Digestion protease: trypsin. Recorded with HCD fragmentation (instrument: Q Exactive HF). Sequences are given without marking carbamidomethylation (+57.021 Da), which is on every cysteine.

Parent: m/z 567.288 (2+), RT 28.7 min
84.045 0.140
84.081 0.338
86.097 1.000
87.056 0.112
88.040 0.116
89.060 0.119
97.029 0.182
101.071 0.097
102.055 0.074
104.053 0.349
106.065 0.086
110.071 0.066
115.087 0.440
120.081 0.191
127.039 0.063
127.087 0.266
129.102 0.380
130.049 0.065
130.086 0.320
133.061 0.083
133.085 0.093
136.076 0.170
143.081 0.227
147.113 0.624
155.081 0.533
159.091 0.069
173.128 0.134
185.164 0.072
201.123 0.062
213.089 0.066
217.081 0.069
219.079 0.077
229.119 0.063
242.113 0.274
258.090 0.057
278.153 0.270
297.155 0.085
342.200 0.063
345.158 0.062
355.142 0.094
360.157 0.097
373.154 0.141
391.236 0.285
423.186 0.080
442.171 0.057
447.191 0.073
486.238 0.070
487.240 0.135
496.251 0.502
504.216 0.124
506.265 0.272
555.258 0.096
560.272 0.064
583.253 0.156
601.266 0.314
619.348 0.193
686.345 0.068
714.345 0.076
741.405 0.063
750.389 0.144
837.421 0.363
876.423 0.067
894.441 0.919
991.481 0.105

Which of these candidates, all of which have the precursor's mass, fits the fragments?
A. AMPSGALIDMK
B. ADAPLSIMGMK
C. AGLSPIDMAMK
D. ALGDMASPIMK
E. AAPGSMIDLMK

Answer: E (AAPGSMIDLMK).

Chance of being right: 99%
Fragment assignments: 86.097 -> L/I immonium, 894.441 -> y8, 147.113 -> y1, 155.081 -> internal PG, 496.251 -> y9^2, 115.087 -> a2, 129.102 -> y1-H2O, 837.421 -> y7, 104.053 -> M immonium, 84.081 -> K-NH3 immonium, 130.086 -> y1-NH3, 601.266 -> internal PGSMID, 391.236 -> y3, 242.113 -> internal PGS, 506.265 -> y4, 278.153 -> y2, 127.087 -> internal PG-CO, 143.081 -> b2, 619.348 -> y5, 750.389 -> y6, 373.154 -> internal PGSM, 88.040 -> D immonium, 360.157 -> internal MID, 297.155 -> b4, 219.079 -> internal SM, 447.191 -> internal SMID, 486.238 -> internal PGSMI, 876.423 -> y8-H2O, 229.119 -> internal ID, 342.200 -> internal IDL, 201.123 -> internal ID-CO